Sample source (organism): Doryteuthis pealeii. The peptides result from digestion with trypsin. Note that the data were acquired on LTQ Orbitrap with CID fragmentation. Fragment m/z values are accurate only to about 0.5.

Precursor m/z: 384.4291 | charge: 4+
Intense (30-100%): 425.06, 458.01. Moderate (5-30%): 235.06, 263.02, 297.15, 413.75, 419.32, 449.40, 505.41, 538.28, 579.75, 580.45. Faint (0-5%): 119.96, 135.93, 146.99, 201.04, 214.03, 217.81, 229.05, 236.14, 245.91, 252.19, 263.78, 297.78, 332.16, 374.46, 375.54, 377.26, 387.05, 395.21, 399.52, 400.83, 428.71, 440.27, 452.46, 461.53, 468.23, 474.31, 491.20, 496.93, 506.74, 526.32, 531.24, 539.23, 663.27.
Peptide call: YVNPFNHHMYGR
Posterior probability: 99%
Modified residues: none
Monoisotopic mass: 1533.6936 Da
Precursor mass error: -4.1 ppm
Cleavages seen: 7 of 11
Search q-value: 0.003
Order not shown by the fragments: Y1-V2, F5-N6, Y10-R12
Assignments: y3 at 395.21 | y4 at 526.32 | y5 at 663.27 | y6^2 at 400.83 | y9^2 at 579.75 | y10^3 at 425.06 | b2 at 263.02 | b4 at 474.31 | b8^2 at 505.41 | y10-17^3 at 419.32 | a2 at 235.06 | y7^2 or y11^3 at 458.01 | imm F at 119.96